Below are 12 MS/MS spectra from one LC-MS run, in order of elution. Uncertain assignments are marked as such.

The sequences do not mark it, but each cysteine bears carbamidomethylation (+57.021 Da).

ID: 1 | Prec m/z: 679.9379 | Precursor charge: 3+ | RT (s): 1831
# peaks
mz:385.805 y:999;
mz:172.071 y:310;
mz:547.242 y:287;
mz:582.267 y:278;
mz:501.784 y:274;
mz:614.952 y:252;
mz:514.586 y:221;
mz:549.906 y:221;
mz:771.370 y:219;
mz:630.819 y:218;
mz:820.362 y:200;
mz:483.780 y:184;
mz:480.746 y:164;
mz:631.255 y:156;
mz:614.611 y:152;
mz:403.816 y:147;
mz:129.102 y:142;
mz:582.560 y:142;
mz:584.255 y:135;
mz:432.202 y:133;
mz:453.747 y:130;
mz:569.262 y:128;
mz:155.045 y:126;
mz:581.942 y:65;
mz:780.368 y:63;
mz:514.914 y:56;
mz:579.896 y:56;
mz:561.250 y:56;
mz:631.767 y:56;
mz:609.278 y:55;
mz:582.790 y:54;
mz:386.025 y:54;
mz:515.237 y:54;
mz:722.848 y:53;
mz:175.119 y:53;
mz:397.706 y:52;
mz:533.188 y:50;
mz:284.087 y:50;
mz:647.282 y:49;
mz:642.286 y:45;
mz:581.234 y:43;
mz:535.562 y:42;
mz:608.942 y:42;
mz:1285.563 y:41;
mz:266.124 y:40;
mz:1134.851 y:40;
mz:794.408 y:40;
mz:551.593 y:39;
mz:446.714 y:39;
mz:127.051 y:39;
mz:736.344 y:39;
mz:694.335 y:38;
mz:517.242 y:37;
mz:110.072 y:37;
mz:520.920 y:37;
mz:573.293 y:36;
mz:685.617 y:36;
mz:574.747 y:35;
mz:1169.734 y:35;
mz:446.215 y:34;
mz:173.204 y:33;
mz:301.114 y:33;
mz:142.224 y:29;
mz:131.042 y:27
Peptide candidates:
1. GNEPGSDRS(+79.97)PS(+79.97)PKHPCR (95%)
Fragment matches: y1 = 175.119, y3 = 432.202, y4 = 569.262, y6 = 794.408, y6++ = 397.706, b2 = 172.071, b3 = 301.114, y8-H3PO4++ = 480.746, y14-H3PO4++ = 820.362, b2-NH3 = 155.045, b3-NH3 = 284.087, precursor-H3PO4+++ = 647.282, H immonium = 110.072

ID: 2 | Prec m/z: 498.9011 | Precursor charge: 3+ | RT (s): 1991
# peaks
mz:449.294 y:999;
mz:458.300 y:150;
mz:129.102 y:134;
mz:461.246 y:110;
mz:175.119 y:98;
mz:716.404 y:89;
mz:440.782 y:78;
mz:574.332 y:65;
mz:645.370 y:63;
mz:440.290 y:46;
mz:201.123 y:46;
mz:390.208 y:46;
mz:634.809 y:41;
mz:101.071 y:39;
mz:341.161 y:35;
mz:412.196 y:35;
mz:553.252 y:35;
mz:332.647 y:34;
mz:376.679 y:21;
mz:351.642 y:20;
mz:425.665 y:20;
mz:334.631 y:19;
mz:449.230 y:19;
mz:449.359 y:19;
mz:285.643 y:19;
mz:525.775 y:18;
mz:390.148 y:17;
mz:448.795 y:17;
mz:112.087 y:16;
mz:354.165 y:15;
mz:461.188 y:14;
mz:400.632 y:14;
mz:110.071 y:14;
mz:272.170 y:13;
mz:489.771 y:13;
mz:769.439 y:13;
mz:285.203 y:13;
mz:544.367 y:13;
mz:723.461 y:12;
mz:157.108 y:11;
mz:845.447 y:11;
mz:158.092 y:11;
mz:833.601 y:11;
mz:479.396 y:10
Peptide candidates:
1. KSMS(+79.97)HQAAIASQR (90%)
2. KS(+79.97)MSHQAAIASQR (5%)
The fragments leave the site open.
Fragment matches (best match): y1 = 175.119, y3 = 390.208, y4 = 461.246, y5 = 574.332, y6 = 645.370, y7 = 716.404, b6++ = 390.148, b7++ = 425.665, b8++ = 461.188, b10++ = 553.252, y1-H2O = 157.108, y1-NH3 = 158.092, y10-H3PO4++ = 525.775, y12-H3PO4++ = 634.809, b6-H3PO4++ = 341.161, b7-H3PO4++ = 376.679, b8-H3PO4++ = 412.196, Q immonium = 101.071, H immonium = 110.071, R-NH3 immonium = 112.087

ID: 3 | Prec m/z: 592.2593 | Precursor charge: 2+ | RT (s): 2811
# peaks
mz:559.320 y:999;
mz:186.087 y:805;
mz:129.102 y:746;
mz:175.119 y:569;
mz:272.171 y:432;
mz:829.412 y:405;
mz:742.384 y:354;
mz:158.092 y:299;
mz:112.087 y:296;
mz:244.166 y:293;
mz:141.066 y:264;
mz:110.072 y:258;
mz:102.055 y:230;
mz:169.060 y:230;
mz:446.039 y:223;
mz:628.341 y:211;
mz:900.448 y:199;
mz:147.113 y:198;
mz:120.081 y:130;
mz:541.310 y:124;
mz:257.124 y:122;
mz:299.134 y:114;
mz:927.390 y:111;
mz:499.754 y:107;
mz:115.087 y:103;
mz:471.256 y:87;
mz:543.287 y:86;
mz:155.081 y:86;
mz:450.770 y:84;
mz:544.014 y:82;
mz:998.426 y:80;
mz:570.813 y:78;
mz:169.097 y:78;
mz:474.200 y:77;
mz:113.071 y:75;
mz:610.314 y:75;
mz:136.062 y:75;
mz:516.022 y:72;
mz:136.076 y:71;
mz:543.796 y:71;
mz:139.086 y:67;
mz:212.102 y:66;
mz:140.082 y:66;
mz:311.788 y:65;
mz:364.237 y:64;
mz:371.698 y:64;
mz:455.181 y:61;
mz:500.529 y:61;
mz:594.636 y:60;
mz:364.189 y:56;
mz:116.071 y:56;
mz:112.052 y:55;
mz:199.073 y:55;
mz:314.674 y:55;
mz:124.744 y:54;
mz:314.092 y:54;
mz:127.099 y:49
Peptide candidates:
1. ANASNS(+79.97)PSSLR (99%)
Fragment matches: y1 = 175.119, y5 = 559.320, y8 = 927.390, y9 = 998.426, b2 = 186.087, b3 = 257.124, y5-H2O = 541.310, y6-H3PO4 = 628.341, y6-H3PO4++ = 314.674, y7-H3PO4 = 742.384, y7-H3PO4++ = 371.698, y8-H3PO4 = 829.412, y9-H3PO4 = 900.448, b2-NH3 = 169.060, a2 = 158.092, R-NH3 immonium = 112.087

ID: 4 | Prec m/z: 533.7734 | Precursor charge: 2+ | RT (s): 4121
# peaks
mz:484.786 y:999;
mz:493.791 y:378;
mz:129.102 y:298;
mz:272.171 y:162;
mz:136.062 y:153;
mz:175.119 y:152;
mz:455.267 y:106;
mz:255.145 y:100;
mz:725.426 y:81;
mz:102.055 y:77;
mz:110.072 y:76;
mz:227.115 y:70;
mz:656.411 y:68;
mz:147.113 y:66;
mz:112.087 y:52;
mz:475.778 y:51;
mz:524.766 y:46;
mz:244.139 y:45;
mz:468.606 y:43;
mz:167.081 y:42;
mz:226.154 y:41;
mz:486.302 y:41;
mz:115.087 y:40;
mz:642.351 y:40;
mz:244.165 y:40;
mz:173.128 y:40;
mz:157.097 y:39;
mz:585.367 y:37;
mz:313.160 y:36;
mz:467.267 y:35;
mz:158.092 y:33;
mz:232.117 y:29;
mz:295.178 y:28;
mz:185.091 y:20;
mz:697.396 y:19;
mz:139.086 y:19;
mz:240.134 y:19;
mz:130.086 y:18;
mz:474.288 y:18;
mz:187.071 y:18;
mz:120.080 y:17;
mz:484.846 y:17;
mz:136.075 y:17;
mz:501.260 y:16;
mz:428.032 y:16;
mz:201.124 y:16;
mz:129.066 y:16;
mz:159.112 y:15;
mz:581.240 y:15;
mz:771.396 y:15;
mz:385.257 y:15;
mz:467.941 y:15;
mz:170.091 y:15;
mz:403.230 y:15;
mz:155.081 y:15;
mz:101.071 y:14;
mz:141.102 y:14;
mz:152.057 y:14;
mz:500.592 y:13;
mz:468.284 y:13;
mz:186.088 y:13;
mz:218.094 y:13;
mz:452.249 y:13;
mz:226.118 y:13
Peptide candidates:
1. SRS(+79.97)AVTLPR (99%)
Fragment matches: y1 = 175.119, y2 = 272.171, y3 = 385.257, y4 = 486.302, y5 = 585.367, y6 = 656.411, b2 = 244.139, b5 = 581.240, y1-NH3 = 158.092, y2-NH3 = 255.145, y4-H2O = 468.284, y7-H3PO4 = 725.426, b2-NH3 = 227.115, b3-H3PO4 = 313.160, b7-H3PO4 = 697.396, precursor-H3PO4++ = 484.786, precursor-H2O++ = 524.766, int. VT-CO = 173.128, int. VT = 201.124, R-NH3 immonium = 112.087

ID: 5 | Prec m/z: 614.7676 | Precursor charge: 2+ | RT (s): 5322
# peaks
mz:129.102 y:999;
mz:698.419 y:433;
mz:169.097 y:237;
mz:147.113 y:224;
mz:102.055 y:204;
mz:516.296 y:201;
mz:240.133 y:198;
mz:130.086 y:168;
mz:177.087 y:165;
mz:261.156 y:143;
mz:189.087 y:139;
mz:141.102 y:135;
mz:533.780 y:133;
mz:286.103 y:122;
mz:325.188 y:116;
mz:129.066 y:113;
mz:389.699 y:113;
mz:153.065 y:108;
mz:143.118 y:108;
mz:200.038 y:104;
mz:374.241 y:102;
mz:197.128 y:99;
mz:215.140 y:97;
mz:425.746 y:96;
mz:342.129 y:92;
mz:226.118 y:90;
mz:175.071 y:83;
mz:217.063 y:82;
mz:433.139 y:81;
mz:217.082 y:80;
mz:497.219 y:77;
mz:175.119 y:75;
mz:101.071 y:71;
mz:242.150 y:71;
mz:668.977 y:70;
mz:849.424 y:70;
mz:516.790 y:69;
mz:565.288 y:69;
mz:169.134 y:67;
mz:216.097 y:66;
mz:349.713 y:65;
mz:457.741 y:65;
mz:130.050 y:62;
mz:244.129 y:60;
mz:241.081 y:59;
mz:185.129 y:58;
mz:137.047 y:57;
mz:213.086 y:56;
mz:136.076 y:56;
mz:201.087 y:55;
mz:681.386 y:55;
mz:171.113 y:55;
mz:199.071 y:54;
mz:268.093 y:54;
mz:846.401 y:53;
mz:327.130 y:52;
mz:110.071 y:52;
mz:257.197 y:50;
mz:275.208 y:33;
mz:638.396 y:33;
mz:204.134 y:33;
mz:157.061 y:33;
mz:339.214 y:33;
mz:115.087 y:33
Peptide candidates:
1. SES(+79.97)M(+15.99)PVQLNK (95%)
Fragment matches: y1 = 147.113, y2 = 261.156, y3 = 374.241, y6 = 698.419, y6++ = 349.713, b2 = 217.082, y1-H2O = 129.102, y1-NH3 = 130.086, y2-NH3 = 244.129, y8-H3PO4++ = 457.741, b2-H2O = 199.071, b3-H3PO4 = 286.103, b4-H3PO4 = 433.139, a2 = 189.087, int. PVQ = 325.188, Q immonium = 101.071, E immonium = 102.055

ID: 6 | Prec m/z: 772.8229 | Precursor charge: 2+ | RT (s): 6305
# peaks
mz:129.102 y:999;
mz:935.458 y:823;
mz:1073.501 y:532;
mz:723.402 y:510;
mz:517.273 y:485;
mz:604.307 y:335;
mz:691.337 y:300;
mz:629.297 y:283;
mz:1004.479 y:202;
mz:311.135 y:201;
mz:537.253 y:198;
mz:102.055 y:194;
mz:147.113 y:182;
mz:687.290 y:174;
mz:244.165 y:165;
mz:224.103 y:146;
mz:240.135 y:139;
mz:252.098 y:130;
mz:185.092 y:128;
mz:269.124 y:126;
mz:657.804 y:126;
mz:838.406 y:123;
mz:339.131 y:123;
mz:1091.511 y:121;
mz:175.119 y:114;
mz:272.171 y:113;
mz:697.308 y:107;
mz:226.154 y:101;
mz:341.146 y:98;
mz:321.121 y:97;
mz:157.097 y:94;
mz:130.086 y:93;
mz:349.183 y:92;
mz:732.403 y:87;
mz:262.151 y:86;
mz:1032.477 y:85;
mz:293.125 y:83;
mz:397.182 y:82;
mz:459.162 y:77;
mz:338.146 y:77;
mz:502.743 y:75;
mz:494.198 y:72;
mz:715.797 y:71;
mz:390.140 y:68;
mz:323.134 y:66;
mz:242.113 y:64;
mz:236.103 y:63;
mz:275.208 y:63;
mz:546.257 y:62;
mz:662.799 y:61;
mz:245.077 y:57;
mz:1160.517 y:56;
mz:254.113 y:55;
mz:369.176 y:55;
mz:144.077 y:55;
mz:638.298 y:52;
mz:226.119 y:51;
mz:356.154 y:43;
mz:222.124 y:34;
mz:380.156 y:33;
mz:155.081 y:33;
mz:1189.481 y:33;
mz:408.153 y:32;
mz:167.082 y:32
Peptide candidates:
1. NGPSSS(+79.97)PFSSPASSR (99%)
Fragment matches: y1 = 175.119, y2 = 262.151, y3 = 349.183, y5 = 517.273, y6 = 604.307, y7 = 691.337, y8 = 838.406, y9 = 935.458, y11 = 1189.481, y13++ = 687.290, y14++ = 715.797, b3 = 269.124, b4 = 356.154, y10-H3PO4 = 1004.479, y10-H3PO4++ = 502.743, y11-H3PO4 = 1091.511, y11-H3PO4++ = 546.257, y13-H3PO4++ = 638.298, b3-NH3 = 252.098, b4-H2O = 338.146, b4-NH3 = 339.131, a2 = 144.077, int. GPS-H2O = 224.103, int. GPS = 242.113

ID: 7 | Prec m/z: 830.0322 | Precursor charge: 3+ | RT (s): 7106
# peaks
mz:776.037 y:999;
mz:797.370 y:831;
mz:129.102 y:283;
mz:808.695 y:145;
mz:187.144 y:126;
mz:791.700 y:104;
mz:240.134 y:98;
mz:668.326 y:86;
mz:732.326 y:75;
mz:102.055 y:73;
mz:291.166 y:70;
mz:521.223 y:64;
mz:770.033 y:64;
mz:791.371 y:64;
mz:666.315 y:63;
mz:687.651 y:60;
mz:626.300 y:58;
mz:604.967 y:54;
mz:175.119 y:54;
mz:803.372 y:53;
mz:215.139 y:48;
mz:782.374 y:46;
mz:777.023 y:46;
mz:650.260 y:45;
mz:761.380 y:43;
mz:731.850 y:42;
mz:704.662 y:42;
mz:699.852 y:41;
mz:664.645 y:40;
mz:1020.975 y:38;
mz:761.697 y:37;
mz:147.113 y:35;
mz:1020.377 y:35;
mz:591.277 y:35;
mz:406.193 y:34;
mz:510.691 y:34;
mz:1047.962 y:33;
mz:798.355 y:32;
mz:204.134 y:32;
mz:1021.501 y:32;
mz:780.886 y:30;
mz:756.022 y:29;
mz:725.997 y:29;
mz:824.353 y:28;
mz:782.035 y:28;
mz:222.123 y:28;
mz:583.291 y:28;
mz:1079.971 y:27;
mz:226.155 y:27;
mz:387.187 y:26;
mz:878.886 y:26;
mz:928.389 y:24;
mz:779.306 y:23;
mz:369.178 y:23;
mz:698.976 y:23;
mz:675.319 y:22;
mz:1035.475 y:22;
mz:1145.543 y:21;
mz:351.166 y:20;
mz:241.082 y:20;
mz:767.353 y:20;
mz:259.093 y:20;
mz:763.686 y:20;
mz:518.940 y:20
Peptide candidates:
1. TLDS(+79.97)DEERPRPAPPDWSHM(+15.99)R (90%)
Fragment matches: y1 = 175.119, y5 = 732.326, y8++ = 521.223, y12++ = 731.850, y17++ = 1079.971, b2 = 215.139, b15++ = 878.886, y5-CH4SO = 668.326, y10-CH4SO = 1145.543, y12-CH4SO++ = 699.852, y17-CH4SO++ = 1047.962, b8-H3PO4 = 928.389, b10-H3PO4++ = 591.277, b12-H3PO4++ = 675.319, a2 = 187.144, precursor-H3PO4+++ = 797.370, precursor-CH4SO+++ = 808.695, precursor-NH3+++ = 824.353, E immonium = 102.055

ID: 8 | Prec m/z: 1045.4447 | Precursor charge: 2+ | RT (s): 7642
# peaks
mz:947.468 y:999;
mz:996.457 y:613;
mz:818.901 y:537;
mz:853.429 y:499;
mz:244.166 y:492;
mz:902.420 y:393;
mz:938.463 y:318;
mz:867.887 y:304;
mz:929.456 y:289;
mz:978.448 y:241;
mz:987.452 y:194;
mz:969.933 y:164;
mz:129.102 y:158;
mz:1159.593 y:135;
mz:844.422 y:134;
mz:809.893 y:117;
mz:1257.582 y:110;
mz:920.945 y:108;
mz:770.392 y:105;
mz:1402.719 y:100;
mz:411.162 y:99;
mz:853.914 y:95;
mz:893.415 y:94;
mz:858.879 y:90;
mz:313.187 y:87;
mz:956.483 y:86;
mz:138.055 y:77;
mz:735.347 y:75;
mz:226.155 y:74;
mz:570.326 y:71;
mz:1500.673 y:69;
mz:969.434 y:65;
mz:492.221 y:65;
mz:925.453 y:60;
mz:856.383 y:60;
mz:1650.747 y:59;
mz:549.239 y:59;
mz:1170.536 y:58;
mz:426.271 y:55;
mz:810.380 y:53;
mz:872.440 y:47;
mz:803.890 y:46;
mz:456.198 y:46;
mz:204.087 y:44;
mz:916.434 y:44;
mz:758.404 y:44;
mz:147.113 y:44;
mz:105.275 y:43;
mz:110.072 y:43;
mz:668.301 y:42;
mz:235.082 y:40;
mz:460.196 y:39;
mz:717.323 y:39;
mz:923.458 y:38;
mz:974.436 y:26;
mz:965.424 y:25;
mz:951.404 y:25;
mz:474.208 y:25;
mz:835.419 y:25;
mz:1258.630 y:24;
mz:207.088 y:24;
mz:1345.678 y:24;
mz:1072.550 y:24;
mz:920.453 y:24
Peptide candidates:
1. STPS(+79.97)HGSVSSLNSTGSLS(+79.97)PK (95%)
Fragment matches: y1 = 147.113, y2 = 244.166, y3 = 411.162, y6 = 668.301, y8 = 856.383, y11 = 1170.536, y12 = 1257.582, y15 = 1500.673, y18++ = 951.404, y1-H2O = 129.102, y2-H2O = 226.155, y3-H3PO4 = 313.187, y4-H3PO4 = 426.271, y6-H3PO4 = 570.326, y8-H3PO4 = 758.404, y9-H3PO4 = 872.440, y11-H3PO4 = 1072.550, y12-H3PO4 = 1159.593, y14-H3PO4 = 1345.678, y15-H3PO4 = 1402.719, y16-H3PO4++ = 770.392, y16-H2O++ = 810.380, y18-H3PO4++ = 902.420, b5-H3PO4 = 492.221, b6-H3PO4 = 549.239, b8-H3PO4 = 735.347, precursor-H3PO4++ = 996.457, H immonium = 110.072

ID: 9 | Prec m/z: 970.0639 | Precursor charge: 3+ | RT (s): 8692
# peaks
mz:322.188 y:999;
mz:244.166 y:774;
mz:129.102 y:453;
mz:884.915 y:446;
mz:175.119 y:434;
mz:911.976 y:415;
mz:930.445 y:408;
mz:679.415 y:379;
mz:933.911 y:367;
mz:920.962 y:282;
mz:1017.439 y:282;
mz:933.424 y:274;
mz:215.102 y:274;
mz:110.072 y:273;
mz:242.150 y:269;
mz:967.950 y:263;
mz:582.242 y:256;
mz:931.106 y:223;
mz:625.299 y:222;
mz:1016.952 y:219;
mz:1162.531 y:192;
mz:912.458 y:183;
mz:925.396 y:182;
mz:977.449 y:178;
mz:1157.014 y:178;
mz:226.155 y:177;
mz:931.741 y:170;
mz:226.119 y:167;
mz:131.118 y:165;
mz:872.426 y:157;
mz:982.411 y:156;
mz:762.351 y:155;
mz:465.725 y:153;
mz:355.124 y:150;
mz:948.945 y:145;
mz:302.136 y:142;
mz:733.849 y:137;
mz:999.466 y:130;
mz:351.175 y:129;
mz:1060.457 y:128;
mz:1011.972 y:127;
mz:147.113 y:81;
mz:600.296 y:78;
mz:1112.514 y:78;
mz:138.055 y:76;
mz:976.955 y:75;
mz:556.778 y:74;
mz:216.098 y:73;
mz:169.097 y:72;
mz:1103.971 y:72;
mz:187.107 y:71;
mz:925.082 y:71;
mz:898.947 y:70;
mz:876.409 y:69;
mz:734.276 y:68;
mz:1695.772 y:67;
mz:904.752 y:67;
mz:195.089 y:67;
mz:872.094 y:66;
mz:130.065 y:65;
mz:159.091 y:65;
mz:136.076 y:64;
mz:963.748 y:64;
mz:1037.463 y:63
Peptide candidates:
1. VDSSTNSS(+79.97)PSPQQSESLS(+79.97)PAHTSDFR (65%)
2. VDSSTNSSPS(+79.97)PQQSESLS(+79.97)PAHTSDFR (30%)
The fragments leave the site open.
Fragment matches (best match): y1 = 175.119, y2 = 322.188, y5 = 625.299, y6 = 762.351, y8 = 930.445, y8++ = 465.725, y16++ = 933.911, b2 = 215.102, b3 = 302.136, y9-H3PO4 = 999.466, y10-H3PO4++ = 556.778, y11-H3PO4++ = 600.296, y16-H3PO4++ = 884.915, y16-NH3++ = 925.396, y18-H3PO4++ = 976.955, y18-H2O++ = 1016.952, y18-NH3++ = 1017.439, y19-H3PO4++ = 1060.457, y20-H3PO4++ = 1103.971, a2 = 187.107, int. PA = 169.097, int. TN = 216.098, int. PQ = 226.119, H immonium = 110.072

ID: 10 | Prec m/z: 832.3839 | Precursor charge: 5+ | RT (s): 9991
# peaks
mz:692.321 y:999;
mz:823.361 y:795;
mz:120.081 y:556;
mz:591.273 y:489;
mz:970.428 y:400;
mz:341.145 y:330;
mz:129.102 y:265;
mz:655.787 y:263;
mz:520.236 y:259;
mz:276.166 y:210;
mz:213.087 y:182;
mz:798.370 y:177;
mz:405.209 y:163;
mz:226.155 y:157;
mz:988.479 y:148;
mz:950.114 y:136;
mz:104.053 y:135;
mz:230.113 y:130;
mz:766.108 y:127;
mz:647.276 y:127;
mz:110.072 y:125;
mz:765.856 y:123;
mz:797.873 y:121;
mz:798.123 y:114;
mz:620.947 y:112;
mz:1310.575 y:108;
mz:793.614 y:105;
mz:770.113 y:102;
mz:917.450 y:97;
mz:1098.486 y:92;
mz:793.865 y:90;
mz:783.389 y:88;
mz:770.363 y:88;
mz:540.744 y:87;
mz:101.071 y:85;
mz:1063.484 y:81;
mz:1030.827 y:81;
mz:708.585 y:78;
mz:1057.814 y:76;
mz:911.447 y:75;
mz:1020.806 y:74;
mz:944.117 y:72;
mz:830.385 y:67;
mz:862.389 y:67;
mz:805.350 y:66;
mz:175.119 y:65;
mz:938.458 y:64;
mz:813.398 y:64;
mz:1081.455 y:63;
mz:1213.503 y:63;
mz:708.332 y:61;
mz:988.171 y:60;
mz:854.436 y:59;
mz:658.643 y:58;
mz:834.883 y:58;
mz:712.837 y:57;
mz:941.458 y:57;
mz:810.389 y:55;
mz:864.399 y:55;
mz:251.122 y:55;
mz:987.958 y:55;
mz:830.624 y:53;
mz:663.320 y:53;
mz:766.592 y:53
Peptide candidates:
1. KPSGLNGEASKS(+79.97)QEMVHLVNKESSETPDQFMTADETR (75%)
2. KPSGLNGEAS(+79.97)KSQEMVHLVNKESSETPDQFMTADETR (15%)
The fragments leave the site open.
Fragment matches (best match): y1 = 175.119, y2 = 276.166, y3 = 405.209, y4 = 520.236, y5 = 591.273, y6 = 692.321, y7 = 823.361, y8 = 970.428, y9 = 1098.486, y10 = 1213.503, y11 = 1310.575, y11++ = 655.787, b2 = 226.155, b9 = 854.436, b16++ = 862.389, b17+++ = 620.947, b18+++ = 658.643, b26+++ = 950.114, b28+++ = 1020.806, b29+++ = 1063.484, y7-H2O = 805.350, y9-NH3 = 1081.455, y9-H2O++ = 540.744, y11-NH3++ = 647.276, b16-H3PO4++ = 813.398, int. PD = 213.087, int. PDQ = 341.145, Q immonium = 101.071, M immonium = 104.053, H immonium = 110.072, F immonium = 120.081

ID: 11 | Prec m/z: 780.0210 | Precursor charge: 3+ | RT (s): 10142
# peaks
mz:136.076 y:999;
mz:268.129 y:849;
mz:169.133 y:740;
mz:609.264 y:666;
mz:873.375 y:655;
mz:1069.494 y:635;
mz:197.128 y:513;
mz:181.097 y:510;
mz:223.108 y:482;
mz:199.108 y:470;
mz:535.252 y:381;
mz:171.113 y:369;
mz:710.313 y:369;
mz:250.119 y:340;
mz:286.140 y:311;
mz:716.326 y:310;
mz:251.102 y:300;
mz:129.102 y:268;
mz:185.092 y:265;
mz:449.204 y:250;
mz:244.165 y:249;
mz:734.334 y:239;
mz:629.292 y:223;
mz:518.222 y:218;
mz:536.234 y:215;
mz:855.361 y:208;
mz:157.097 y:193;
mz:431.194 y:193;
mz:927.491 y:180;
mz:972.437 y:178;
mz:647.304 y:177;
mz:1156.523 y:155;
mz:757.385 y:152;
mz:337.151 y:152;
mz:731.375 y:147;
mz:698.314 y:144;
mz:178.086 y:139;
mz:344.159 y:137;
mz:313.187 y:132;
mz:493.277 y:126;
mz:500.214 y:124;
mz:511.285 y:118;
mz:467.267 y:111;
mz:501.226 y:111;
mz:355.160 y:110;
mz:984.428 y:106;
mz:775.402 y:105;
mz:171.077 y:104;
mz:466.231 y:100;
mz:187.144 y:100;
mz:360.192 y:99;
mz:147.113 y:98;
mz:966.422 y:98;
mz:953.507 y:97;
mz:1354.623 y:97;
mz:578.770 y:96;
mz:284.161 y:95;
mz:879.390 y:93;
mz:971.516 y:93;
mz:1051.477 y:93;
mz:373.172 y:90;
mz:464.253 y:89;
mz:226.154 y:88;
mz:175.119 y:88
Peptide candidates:
1. YSPTSPTYSPTSPVYTPTS(+79.97)PK (98%)
Fragment matches: y1 = 147.113, y2 = 244.165, y5 = 609.264, y6 = 710.313, y7 = 873.375, y8 = 972.437, y9 = 1069.494, y9++ = 535.252, y10 = 1156.523, y10++ = 578.770, y11++ = 629.292, y12 = 1354.623, b2 = 251.102, b4 = 449.204, b5 = 536.234, b7 = 734.334, b9 = 984.428, y1-H2O = 129.102, y2-H2O = 226.154, y3-H3PO4 = 313.187, y3-H3PO4++ = 157.097, y5-H3PO4 = 511.285, y7-H3PO4 = 775.402, y7-H2O = 855.361, y9-H3PO4 = 971.516, y9-H2O = 1051.477, b4-H2O = 431.194, b5-H2O = 518.222, b7-H2O = 716.326, b8-H2O = 879.390, b9-H2O = 966.422, a2 = 223.108, int. PV-CO = 169.133, int. PT-CO = 171.113, int. PT-H2O = 181.097, int. SP = 185.092, int. PV = 197.128, int. PT = 199.108, int. SPT-H2O = 268.129, int. SPV = 284.161, int. SPT = 286.140, int. PVY = 360.192, int. SPTS = 373.172, int. PTSPTY = 647.304, Y immonium = 136.076

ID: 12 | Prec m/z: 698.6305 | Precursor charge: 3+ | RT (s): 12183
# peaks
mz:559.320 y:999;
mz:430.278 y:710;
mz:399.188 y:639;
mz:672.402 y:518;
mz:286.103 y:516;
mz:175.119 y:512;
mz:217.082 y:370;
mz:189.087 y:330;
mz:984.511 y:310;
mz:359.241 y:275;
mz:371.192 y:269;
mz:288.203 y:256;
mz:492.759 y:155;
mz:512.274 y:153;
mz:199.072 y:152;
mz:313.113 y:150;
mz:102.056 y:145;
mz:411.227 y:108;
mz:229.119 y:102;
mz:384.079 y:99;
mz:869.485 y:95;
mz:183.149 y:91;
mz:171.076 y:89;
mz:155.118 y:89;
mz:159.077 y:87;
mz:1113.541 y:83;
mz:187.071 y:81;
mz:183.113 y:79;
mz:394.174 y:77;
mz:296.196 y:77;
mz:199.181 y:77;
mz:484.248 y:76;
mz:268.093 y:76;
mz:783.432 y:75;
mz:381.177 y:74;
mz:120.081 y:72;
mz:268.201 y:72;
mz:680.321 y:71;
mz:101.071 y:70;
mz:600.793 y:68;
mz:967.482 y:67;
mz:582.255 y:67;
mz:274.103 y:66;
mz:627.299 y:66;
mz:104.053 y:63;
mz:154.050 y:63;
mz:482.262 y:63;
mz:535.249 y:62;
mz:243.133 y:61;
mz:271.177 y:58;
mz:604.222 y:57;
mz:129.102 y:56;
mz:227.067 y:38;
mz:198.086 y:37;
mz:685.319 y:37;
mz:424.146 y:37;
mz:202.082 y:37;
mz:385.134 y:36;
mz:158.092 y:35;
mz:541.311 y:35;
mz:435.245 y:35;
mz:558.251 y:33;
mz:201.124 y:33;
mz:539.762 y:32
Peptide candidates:
1. SES(+79.97)LIDASEDS(+79.97)QLEAAIR (90%)
2. S(+79.97)ESLIDASEDS(+79.97)QLEAAIR (5%)
The fragments leave the site open.
Fragment matches (best match): y1 = 175.119, y2 = 288.203, y3 = 359.241, y4 = 430.278, y5 = 559.320, y6 = 672.402, b2 = 217.082, b3 = 384.079, y1-NH3 = 158.092, y2-NH3 = 271.177, y5-H2O = 541.311, y7-NH3 = 783.432, y8-H3PO4 = 869.485, y8-H3PO4++ = 435.245, y9-H3PO4 = 984.511, y9-H3PO4++ = 492.759, y11-H3PO4++ = 600.793, b2-H2O = 199.072, b3-H3PO4 = 286.103, b4-H3PO4 = 399.188, b5-H3PO4 = 512.274, b6-H3PO4 = 627.299, a2 = 189.087, int. AS = 159.077, int. DA = 187.071, int. ID-CO = 201.124, int. ID = 229.119, int. LE = 243.133, int. DAS = 274.103, int. QLE = 371.192, int. S(+79.97)LI = 394.174, Q immonium = 101.071, E immonium = 102.056

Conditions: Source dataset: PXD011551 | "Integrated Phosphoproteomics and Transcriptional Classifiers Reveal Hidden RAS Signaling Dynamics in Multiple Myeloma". Biological source: Homo sapiens. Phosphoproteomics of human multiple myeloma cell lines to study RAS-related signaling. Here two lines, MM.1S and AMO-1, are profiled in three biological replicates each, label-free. Recorded for this sample: health: multiple myeloma; strain: MM.1S; extract: phosphopeptide enrichment (Fe3+-IMAC). The peptides come from proteins digested with trypsin. For these measurements the instrument was Q Exactive Plus and fragmentation was done by HCD.